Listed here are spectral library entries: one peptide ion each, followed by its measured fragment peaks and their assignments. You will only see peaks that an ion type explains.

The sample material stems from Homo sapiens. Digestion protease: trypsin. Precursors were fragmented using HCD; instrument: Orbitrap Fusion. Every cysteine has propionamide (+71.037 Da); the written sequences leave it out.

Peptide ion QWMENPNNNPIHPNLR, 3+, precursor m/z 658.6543
(1285.684, 4) <y(11)>,(1188.626, 4) <y(10)>,(1110.446, 6) <b(9)-H2O>,(1074.581, 7) <y(9)>,(996.400, 5) <b(8)-H2O>,(960.543, 9) <y(8)>,
(882.361, 4) <b(7)-H2O>,(846.496, 56) <y(7)>,(829.473, 4) <y(7)-NH3>,(749.448, 9) <y(6)>,(700.371, 5) <y(12)²⁺>,(671.262, 19) <b(5)-H2O>,
(643.346, 18) <y(11)²⁺>,(636.360, 56) <y(5)>,(634.831, 9) <y(11)-NH3²⁺>,(557.219, 9) <b(4)-H2O>,(499.301, 100) <y(4)>,(482.274, 8) <y(4)-NH3>,
(446.186, 4) <b(3)>,(440.190, 13) <NPNN internal>,(429.163, 10) <b(3)-NH3>,(428.177, 6) <b(3)-H2O>,(423.752, 7) <y(7)²⁺>,(375.132, 6) <MEN internal>,
(348.204, 5) <PIH internal>,(326.145, 10) <NPN internal>,(325.188, 4) <NPI internal>,(318.683, 7) <y(5)²⁺>,(315.146, 9) <b(2)>,(298.120, 10) <b(2)-NH3>,
(297.136, 19) <b(2)-H2O>,(288.204, 4) <y(2)>,(287.151, 24) <a(2)>,(261.091, 18) <ME internal>,(244.093, 4) <EN internal>,(229.094, 4) <NN internal>,
(226.083, 5) <EN-H2O internal>,(212.104, 20) <NP internal>,(175.120, 11) <y(1)>,(159.092, 9) <W immonium>
Certainty: 0.99

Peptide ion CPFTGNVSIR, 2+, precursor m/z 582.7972
(990.529, 23) <y(9)>,(893.484, 75) <y(8)>,(875.476, 11) <y(8)-H2O>,(746.420, 100) <y(7)>,(645.372, 62) <y(6)>,(588.348, 10) <y(5)>,
(495.773, 10) <y(9)²⁺>,(419.177, 28) <b(3)>,(375.237, 11) <y(3)>,(288.206, 7) <y(2)>,(272.107, 10) <b(2)>,(245.129, 14) <PF internal>,
(244.113, 18) <a(2)>,(217.134, 33) <PF-CO internal>,(175.120, 40) <y(1)>,(147.059, 66) <a(1)>,(120.082, 48) <F immonium>,(86.097, 32) <L/I immonium>
Certainty: 0.99